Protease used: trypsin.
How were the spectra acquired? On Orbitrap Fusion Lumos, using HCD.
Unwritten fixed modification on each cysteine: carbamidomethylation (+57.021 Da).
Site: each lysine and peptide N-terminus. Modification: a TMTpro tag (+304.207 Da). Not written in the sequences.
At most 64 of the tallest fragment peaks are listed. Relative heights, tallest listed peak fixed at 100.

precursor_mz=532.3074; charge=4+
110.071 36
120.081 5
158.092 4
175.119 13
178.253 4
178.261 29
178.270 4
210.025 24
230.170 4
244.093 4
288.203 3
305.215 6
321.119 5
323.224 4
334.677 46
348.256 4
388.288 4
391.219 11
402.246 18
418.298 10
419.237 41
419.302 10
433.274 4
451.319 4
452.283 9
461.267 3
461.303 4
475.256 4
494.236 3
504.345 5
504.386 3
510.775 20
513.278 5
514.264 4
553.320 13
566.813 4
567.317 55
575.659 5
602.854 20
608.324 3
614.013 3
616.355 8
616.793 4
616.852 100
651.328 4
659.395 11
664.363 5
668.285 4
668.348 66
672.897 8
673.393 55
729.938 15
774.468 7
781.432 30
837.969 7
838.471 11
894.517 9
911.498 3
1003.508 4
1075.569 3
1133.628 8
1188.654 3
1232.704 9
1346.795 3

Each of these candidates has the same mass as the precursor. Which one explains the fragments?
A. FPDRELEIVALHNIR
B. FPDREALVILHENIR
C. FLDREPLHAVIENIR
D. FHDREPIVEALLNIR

Answer: B
Looking at matched b and y ions, we get 8 for A, 20 for B, 7 for C and 6 for D.

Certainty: firm
Fragment annotation:
- imm H, 110.071
- imm F, 120.081
- y1-NH3, 158.092
- y1, 175.119
- EN internal, 244.093
- y2, 288.203
- cleaved tag, 305.215
- y5 2+, 334.677
- y6 2+, 391.219
- y3, 402.246
- b1, 452.283
- b5 2+, 475.256
- LHEN internal, 494.236
- b6 2+, 510.775
- y4-H2O, 513.278
- y4-NH3, 514.264
- b7 2+, 567.317
- b12 3+, 575.659
- b8 2+, 616.852
- y5-NH3, 651.328
- b3, 664.363
- y5, 668.348
- b9 2+, 673.393
- b10 2+, 729.938
- y6, 781.432
- y14 2+, 837.969
- y14 2+ iso1, 838.471
- y7, 894.517
- b13-NH3 2+, 911.498
- b6-NH3, 1003.508
- b7, 1133.628
- b8, 1232.704